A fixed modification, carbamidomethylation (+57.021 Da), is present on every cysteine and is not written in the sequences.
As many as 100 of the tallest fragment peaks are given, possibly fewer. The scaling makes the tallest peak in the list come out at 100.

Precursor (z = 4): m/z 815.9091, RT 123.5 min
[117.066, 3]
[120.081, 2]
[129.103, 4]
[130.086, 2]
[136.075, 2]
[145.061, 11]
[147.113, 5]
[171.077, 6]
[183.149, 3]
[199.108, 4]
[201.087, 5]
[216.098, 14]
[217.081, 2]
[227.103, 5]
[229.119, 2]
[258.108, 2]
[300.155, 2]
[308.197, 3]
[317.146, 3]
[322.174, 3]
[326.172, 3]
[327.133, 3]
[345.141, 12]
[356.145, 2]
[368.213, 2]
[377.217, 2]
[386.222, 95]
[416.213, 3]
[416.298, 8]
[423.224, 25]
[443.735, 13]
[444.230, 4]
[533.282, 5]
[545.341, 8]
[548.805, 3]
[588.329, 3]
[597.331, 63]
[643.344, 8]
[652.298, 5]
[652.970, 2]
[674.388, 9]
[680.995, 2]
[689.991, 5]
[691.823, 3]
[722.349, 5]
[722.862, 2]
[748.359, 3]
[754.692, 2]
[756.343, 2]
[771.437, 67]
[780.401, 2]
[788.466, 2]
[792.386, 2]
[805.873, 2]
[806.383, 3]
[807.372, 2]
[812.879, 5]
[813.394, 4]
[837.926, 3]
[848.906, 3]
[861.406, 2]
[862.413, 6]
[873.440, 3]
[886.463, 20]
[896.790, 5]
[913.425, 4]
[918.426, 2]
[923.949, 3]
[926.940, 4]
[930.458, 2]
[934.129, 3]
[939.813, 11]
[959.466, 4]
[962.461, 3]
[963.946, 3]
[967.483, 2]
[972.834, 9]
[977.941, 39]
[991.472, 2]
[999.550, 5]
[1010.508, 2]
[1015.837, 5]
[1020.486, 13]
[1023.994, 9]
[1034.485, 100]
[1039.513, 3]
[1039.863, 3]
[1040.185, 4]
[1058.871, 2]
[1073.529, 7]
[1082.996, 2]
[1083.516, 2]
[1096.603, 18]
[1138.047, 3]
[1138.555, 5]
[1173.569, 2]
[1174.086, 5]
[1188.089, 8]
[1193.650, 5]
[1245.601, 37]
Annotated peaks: [(147.113, "y1+"), (416.298, "y3+"), (545.341, "y4+"), (674.388, "y5+"), (771.437, "y6+"), (386.222, "y6++"), (886.463, "y7+"), (443.735, "y7++"), (999.550, "y8+"), (1096.603, "y9+"), (548.805, "y9++"), (1193.650, "y10+"), (597.331, "y10++"), (896.790, "y24+++"), (939.813, "y25+++"), (972.834, "y26+++"), (1015.837, "y27+++"), (1039.513, "y28+++"), (145.061, "b2+"), (216.098, "b3+"), (345.141, "b4+"), (848.906, "b17++"), (913.425, "b18++"), (977.941, "b19++"), (652.298, "b19+++"), (1034.485, "b20++"), (689.991, "b20+++"), (1082.996, "b21++"), (722.349, "b21+++"), (754.692, "b22+++"), (1188.089, "b23++"), (792.386, "b23+++"), (1245.601, "b24++"), (129.103, "y1-H2O+"), (130.086, "y1-NH3+"), (377.217, "y6-H2O++"), (588.329, "y10-H2O++"), (327.133, "b4-H2O+"), (691.823, "b14-NH3++"), (117.066, "a2+"), (317.146, "a4+"), (199.108, "internal PE-CO"), (201.087, "internal AE"), (227.103, "internal PE"), (229.119, "internal EV"), (258.108, "internal GAE"), (300.155, "internal AEV"), (308.197, "internal LPP"), (326.172, "internal PLD"), (356.145, "internal PEE"), (423.224, "internal PPLD")]
Top candidate: SGAEVEAGDAAERRAPEEELPPLDPEEIRK
Probability: 0.99
Modifications: none
Formula: C137H222N40O52
Calculated monoisotopic mass: 3259.5957 Da
Mass error: +3.6 ppm
Bonds covered: 17 of 29
Protein's organism: Homo sapiens
Observed mass: 3259.607 Da
Residues the ladder does not order: S1-G2, A7-E17, I28-R29

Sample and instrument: The sample under study is from Homo sapiens. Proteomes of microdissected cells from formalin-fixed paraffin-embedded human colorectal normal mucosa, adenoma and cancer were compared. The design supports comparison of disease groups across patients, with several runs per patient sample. Experimental condition: material: colorectal tissue, microdissected cells (FFPE); clinical group: adenoma. Protein cleavage by trypsin. Frag. method: HCD.